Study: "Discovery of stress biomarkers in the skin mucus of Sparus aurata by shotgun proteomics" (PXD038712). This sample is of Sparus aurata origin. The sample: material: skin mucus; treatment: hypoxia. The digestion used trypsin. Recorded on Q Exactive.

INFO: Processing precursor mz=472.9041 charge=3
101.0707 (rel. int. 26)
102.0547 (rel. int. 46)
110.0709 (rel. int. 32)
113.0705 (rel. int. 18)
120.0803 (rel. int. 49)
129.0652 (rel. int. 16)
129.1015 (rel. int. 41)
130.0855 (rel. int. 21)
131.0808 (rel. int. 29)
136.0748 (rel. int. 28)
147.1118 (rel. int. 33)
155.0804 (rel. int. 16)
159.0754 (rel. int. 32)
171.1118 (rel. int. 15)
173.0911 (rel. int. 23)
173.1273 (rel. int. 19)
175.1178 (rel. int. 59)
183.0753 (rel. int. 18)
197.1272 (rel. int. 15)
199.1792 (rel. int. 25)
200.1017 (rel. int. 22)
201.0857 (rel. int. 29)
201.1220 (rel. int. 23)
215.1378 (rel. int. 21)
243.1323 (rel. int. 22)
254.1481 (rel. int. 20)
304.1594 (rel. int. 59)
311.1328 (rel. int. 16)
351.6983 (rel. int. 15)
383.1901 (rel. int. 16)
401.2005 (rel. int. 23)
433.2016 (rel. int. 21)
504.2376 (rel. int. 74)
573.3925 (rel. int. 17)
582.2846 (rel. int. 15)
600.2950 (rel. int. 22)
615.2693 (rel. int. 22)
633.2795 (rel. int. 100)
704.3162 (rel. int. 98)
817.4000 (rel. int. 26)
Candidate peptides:
1. ASLEAQIAEAEER, 0.99
Calculated monoisotopic mass: 1415.6892 Da | Intensity explained: 71% | Residues whose order the peaks leave open: A1-S2, L3-E4, A5-Q6
Peak identities:
y(5)+	633.28
y(6)+	704.32
y(4)+	504.24
y(1)+	175.12
y(2)+	304.16
Imm-E	102.05
b(2)+	159.08
EA internal	201.09
a(2)+	131.08
Imm-Q	101.07
y(7)+	817.40
SL internal	201.12
EA-CO internal	173.09
b(4)+	401.20
AQ internal	200.10
y(5)-H2O+	615.27
LE internal	243.13
b(6)+	600.30
y(3)+	433.20
LE-CO internal	215.14
b(3)-H2O+	254.15
SL-CO internal	173.13
EA-H2O internal	183.08
b(4)-H2O+	383.19
b(6)-H2O+	582.28